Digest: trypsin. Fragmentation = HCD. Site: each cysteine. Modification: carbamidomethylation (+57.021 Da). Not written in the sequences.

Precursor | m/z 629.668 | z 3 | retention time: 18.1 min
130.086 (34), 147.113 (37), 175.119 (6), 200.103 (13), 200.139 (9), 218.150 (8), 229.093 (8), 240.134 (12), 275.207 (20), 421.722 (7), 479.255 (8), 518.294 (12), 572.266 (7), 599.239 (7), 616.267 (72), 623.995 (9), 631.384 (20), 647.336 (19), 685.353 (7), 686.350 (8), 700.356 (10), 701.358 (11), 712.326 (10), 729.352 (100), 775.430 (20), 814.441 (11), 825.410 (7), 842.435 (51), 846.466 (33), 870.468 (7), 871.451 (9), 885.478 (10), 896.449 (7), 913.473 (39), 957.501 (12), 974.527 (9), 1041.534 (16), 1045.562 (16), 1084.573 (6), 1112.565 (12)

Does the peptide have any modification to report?
Yes, modified as follows: carbamylation on the N-terminus.

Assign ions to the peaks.
y1 at 147.11 | y2 at 275.21 | y4 at 518.29 | y5 at 647.34 | y6 at 775.43 | y7 at 846.47 | y8 at 974.53 | y9 at 1045.56 | b5 at 616.27 | b6 at 729.35 | b7 at 842.44 | b7++ at 421.72 | b8 at 913.47 | b9 at 1041.53 | b10 at 1112.57 | b12++ at 685.35 | y1-NH3 at 130.09 | y8-NH3 at 957.50 | y8-NH3++ at 479.26 | b5-NH3 at 599.24 | b6-NH3 at 712.33 | b7-NH3 at 825.41 | b8-NH3 at 896.45 | a6 at 701.36 | a7 at 814.44 | a8 at 885.48 | a10 at 1084.57 | prec-NH3+++ at 624.00 | int(AQ) at 200.10 | int(AK) at 200.14

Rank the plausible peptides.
{"[+43.0058]-ASREEILAQAKENEKK": "99%"}